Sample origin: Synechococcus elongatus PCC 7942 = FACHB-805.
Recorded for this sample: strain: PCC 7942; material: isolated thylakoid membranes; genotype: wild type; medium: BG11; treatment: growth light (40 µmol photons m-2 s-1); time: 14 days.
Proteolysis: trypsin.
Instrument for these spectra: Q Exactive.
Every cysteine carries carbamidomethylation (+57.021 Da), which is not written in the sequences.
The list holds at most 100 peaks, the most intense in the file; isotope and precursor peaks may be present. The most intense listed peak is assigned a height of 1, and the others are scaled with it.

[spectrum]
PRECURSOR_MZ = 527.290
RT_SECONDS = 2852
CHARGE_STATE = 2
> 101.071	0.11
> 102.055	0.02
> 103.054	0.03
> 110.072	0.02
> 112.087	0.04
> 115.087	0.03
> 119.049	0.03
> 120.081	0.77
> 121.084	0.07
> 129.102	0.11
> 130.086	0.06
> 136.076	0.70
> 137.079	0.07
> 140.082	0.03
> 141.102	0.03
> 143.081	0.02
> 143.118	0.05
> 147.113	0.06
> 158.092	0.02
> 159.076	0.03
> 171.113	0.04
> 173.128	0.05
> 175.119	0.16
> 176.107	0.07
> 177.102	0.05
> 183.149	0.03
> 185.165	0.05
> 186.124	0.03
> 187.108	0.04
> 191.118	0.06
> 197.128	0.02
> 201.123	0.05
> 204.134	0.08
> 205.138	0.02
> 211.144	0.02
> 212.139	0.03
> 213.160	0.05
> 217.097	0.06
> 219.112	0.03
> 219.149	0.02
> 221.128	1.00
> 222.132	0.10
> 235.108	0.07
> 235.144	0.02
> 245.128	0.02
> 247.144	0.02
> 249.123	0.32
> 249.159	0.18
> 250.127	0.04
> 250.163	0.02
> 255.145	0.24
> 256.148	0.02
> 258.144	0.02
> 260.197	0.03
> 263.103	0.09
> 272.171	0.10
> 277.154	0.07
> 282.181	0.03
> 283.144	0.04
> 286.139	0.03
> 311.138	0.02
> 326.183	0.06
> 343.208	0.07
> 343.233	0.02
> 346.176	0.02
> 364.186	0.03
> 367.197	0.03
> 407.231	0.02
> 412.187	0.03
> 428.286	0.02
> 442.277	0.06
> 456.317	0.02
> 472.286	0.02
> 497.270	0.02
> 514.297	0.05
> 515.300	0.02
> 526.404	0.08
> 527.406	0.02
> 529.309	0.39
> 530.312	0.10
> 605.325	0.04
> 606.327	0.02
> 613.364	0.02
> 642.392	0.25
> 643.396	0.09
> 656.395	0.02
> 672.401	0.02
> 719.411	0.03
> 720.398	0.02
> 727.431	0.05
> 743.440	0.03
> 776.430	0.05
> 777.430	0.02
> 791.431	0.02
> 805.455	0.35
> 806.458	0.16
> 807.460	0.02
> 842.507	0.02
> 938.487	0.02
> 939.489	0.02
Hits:
- TFYLSVAPR (prob. 0.99)
PTMs: none
Calculated mass: 1052.5655 Da
Backbone bonds with an ion: 7 of 8
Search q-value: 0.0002
From protein: Glucose-6-phosphate 1-dehydrogenase (zwf, P29686)
Neutral mass: 1052.565 Da
Order not fixed by the main ion series: T1-F2
Peak labels:
immonium R-NH3 112.087
immonium F 120.081
immonium F M+1 121.084
immonium Y 136.076
immonium Y M+1 137.079
internal VA-CO 143.118
y1-NH3 158.092
internal VA 171.113
internal LS-CO 173.128
y1 175.119
internal SV 187.108
internal LS 201.123
a2 221.128
a2 M+1 222.132
b2 249.123
internal YL-CO 249.159
b2 M+1 250.127
internal YL-CO M+1 250.163
y2-NH3 255.145
y2-NH3 M+1 256.148
internal SVA 258.144
y2 272.171
internal YL 277.154
internal FY-CO 283.144
internal FY 311.138
y3-NH3 326.183
y3 343.208
internal YLS-H2O 346.176
internal YLS 364.186
b3 412.187
y4 442.277
y5 529.309
y5 M+1 530.312
y6 642.392
y6 M+1 643.396
y7 805.455
y7 M+1 806.458
y7 M+2 807.460